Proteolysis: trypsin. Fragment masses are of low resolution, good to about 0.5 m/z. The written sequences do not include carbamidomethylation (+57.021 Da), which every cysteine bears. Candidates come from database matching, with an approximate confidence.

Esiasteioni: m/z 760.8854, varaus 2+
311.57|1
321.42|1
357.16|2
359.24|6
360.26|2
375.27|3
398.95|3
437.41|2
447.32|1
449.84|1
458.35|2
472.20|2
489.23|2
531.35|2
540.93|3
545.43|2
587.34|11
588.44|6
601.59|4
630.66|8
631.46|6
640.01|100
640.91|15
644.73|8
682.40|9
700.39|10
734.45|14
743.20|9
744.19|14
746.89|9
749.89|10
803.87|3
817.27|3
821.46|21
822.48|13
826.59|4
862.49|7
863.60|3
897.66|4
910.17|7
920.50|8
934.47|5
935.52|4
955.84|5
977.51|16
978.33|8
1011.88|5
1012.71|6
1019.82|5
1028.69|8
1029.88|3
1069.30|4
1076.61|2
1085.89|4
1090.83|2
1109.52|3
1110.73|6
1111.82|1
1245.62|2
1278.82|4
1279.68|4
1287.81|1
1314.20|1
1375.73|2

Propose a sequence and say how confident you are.
ELPAW[+3.9949]VSFPDVEK (0.90)

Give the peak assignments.
y3 375.27
y5 587.34
y6 734.45
y7 821.46
y8 920.50
y9 1110.73
y11 1278.82
y11++ 640.01
b6 700.39
b8 934.47
b11 1245.62
b6-H2O 682.40
y7 isotope 822.48
y9 isotope 1111.82
y11 isotope 1279.68

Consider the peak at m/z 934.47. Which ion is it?
m/z 934.47 corresponds to b8, i.e. the first 8 residues (ELPAWVSF), charge 1+.